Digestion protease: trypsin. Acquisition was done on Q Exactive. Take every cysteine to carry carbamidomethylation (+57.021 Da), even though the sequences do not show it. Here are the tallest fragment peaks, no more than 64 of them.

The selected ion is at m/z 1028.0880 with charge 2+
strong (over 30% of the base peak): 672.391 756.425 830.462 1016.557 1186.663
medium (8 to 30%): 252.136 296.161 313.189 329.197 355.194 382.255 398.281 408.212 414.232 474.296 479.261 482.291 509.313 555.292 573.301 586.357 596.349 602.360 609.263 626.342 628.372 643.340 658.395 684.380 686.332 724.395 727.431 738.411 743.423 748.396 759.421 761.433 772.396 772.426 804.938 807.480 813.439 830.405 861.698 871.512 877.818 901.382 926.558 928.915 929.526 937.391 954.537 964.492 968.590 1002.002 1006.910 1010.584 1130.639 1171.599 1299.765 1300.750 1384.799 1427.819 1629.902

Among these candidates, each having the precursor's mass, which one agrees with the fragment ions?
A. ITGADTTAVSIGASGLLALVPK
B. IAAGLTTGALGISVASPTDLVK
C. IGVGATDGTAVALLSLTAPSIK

Candidate B. Ion matches (b and y): 0 for A, 13 for B and 1 for C.

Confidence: 0.99
Fragment annotation: y4 at 474.296, y6 at 672.391, y7 at 759.421, y8 at 830.462, y9 at 929.526, y10 at 1016.557, y12 at 1186.663, y13 at 1299.765, y15 at 1427.819, y17 at 1629.902, b4 at 313.189, b7 at 628.372, b9 at 756.425, y8-17 at 813.439, b6-18 at 509.313, b9-18 at 738.411